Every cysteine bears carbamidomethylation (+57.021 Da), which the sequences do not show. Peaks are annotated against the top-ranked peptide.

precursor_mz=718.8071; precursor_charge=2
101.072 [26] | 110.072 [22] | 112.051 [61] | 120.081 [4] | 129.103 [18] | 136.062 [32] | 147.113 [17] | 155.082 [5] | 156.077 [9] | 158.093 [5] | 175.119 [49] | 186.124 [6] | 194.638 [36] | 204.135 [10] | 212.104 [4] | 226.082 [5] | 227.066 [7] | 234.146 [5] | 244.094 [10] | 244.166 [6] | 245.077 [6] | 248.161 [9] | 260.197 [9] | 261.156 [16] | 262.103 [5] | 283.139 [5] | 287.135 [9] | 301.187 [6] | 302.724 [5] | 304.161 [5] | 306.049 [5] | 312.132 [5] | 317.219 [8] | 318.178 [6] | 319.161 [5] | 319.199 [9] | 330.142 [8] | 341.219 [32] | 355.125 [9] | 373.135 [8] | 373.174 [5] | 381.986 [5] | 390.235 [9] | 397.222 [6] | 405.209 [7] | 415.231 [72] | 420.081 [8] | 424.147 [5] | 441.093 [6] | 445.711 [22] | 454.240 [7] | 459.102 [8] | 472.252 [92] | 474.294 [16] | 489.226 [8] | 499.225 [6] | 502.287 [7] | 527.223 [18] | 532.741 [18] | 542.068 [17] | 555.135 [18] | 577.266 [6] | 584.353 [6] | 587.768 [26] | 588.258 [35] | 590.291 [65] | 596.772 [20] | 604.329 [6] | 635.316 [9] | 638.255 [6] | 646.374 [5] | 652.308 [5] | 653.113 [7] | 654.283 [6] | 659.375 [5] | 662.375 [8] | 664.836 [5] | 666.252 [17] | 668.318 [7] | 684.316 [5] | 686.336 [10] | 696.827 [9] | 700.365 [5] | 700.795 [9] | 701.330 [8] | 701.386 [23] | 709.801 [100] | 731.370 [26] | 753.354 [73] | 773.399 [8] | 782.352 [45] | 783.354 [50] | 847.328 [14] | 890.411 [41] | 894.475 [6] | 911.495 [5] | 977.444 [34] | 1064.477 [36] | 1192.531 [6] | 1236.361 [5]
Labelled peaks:
- immonium Q, 101.072
- immonium H, 110.072
- y1-NH3, 158.093
- y1, 175.119
- b2-H2O, 227.066
- b2, 245.077
- y2-NH3, 287.135
- y2, 304.161
- int SSH, 312.132
- b3-H2O, 355.125
- b3, 373.135
- y3, 405.209
- y7^2, 445.711
- y8^2, 489.226
- y9^2, 532.741
- y10-H2O^2, 587.768
- y10-NH3^2, 588.258
- y5, 590.291
- y10^2, 596.772
- y11^2, 654.283
- b6-H2O, 666.252
- p-H2O^2, 709.801
- y6, 753.354
- b7, 847.328
- y7, 890.411
- y8, 977.444
- y9, 1064.477
- y10, 1192.531
Proposed sequence: Q[Deamidated]DQSSHYGQTER
Chance of being right: 99%
Error: +2.3 ppm
Bond coverage: 10 of 11
Protein: Repetin (RPTN, Q6XPR3)
Location: 397-408
Order taken from the database: G8-Q9

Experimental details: The origin of the sample is Homo sapiens. Conditions of this sample: material: saliva; clinical group: healthy; fraction: 2. Cleaved with trypsin. Fragmented by HCD.